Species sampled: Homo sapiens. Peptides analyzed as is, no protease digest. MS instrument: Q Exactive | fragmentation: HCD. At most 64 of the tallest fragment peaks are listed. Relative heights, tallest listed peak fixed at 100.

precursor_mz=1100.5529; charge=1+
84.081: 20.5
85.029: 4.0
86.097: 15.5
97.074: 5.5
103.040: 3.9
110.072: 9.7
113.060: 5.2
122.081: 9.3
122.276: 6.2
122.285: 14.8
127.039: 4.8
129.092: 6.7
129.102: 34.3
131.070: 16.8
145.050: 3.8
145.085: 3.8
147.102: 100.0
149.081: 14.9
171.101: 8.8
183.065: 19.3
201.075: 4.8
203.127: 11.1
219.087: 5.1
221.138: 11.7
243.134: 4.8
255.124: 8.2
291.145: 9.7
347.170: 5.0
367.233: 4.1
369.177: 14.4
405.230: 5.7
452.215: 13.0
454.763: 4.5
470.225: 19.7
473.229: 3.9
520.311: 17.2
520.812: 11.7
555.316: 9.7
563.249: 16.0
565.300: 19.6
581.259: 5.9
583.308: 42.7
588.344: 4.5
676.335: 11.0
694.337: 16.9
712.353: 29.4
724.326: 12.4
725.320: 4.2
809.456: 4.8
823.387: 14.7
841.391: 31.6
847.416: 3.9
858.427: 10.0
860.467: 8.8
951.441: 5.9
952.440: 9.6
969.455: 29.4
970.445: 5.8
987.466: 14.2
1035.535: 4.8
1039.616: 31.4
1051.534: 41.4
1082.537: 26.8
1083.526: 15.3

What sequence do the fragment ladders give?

The precursor sits at m/z 1100.5529 with charge 1+, so the neutral mass is 1099.546 Da.

b series from the N-terminal end, starting value H+ (1.007):
b ion 369.177: +368.170 = residues left unassigned
b ion 470.225: +101.048 = T
b ion 583.308: +113.083 = L/I
b ion 712.353: +129.045 = E
b ion 841.391: +129.038 = E
b ion 969.455: +128.064 = Q
Difference between MH+ less water and the last b ion: 113.09 = L/I

Partial sequence: [368.170 Da]TLEEQL. L is written for L/I.

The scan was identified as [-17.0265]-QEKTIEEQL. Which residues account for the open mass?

[-17.0265]-QEK accounts for the 368.170 gap (calc. 368.170).
Calculated mass 1099.540 Da; observed 1099.546 Da.

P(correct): 0.99
Fragment matches: 84.081 imm K-NH3, 86.097 imm L/I, 369.177 b3, 452.215 b4-H2O, 470.225 b4, 555.316 a5, 565.300 b5-H2O, 583.308 b5, 694.337 b6-H2O, 712.353 b6, 823.387 b7-H2O, 841.391 b7, 860.467 y7, 951.441 b8-H2O, 969.455 b8, 1082.537 precursor-H2O, 1083.526 precursor-NH3